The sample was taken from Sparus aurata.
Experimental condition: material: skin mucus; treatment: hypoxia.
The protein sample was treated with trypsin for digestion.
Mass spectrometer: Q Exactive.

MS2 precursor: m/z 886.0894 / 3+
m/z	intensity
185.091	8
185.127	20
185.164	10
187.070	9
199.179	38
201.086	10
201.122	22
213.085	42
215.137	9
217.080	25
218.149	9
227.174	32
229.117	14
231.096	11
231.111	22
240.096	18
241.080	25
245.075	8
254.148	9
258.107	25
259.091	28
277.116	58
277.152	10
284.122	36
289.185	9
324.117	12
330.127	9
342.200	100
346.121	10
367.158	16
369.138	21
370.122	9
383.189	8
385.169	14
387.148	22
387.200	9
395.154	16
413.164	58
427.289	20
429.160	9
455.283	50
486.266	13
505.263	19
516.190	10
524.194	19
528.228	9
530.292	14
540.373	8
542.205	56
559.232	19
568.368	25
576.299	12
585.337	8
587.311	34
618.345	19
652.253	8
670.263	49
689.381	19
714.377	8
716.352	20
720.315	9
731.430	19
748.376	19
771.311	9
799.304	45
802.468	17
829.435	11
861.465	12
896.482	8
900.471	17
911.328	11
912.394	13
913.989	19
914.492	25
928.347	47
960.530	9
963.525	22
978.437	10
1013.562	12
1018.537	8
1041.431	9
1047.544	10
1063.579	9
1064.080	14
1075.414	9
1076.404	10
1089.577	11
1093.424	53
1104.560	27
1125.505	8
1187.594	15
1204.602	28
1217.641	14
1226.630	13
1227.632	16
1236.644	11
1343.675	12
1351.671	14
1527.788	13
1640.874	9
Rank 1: IIDILYATDEGFVIPDAEEQEEF
Match confidence: probable
Could also be: none close
Calculated mass: 2655.2480 Da
Backbone bonds with an ion: 10 of 22
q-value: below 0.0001
Source protein: Microtubule-associated protein RP/EB family member 1 (MAPRE1, A0A671Z0T7)
Protein positions: 236-258
Taxon: Sparus aurata
Residues whose order the peaks leave open: T8-D9, E10-G11, V13-I14, P15-F23
Identified fragments: a2+ = 199.179 | b2+ = 227.174 | y2-H2O+ = 277.116 | int(PDA) = 284.122 | int(AEE) = 330.127 | b3+ = 342.200 | int(TDE) = 346.121 | int(EEQ-H2O) = 369.138 | int(EEQ) = 387.148 | int(PDAE) = 413.164 | a4+ = 427.289 | b4+ = 455.283 | int(DILY) = 505.263 | int(EEQE) = 516.190 | a5+ = 540.373 | int(PDAEE) = 542.205 | b5+ = 568.368 | int(PDAEEQ) = 670.263 | b6+ = 731.430 | b7+ = 802.468 | b9+ = 1018.537 | y9-H2O+ = 1075.414 | y9-NH3+ = 1076.404 | y9+ = 1093.424 | b11+ = 1204.602 | b12+ = 1351.671
Probable co-eluting peptide: ALSEETVVSVLSTLHEVLGSSLDAAK [z=3] - b2+ = 185.127 | y2+ = 218.149 | y3+ = 289.185 | y8+ = 748.376 | y9+ = 861.465 | y10+ = 960.530 | y11+ = 1089.577 | y12+ = 1226.630 | y15+ = 1527.788 | y16+ = 1640.874